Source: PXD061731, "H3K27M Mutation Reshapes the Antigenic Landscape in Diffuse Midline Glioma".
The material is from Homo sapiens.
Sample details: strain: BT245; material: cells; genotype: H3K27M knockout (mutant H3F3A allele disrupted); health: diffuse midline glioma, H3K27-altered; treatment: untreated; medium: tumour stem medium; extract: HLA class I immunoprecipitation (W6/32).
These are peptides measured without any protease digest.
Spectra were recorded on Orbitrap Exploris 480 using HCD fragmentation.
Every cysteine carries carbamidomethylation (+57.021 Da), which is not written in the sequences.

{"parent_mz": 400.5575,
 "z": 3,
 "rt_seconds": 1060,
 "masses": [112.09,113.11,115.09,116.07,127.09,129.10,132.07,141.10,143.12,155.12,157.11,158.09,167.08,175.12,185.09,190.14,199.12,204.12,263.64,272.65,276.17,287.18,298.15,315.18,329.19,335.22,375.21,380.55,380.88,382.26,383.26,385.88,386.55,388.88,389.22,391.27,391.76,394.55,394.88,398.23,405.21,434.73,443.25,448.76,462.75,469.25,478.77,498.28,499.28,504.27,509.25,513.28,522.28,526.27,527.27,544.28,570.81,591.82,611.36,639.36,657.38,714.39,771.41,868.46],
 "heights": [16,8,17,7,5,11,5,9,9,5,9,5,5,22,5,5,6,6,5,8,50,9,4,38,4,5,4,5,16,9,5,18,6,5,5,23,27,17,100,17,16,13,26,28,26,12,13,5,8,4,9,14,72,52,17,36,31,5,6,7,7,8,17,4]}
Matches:
* RSAPGGIRETR (0.99)
Chemical formula: C48H86N20O16; Cleavages seen: 9 of 10; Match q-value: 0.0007; Neutral mass: 1198.651 Da; Order taken from the database: P4-G5
Matched peaks:
imm R-NH3 112.09
b3++ 158.09
y1 175.12
b6++ 263.64
y4-NH3++ 272.65
y2 276.17
a3 287.18
b3-NH3 298.15
b3 315.18
y5-NH3++ 329.19
precursor-H2O+++ 394.55
precursor-NH3+++ 394.88
b8++ 398.23
y3 405.21
y8-NH3++ 434.73
y8++ 443.25
b9++ 462.75
b5 469.25
y9++ 478.77
a6 498.28
b10-H2O++ 504.27
b6-NH3 509.25
b10++ 513.28
y10++ 522.28
b6 526.27
y4-NH3 544.28
a7 611.36
b7 639.36
y6-NH3 714.39
y7-NH3 771.41
y8-NH3 868.46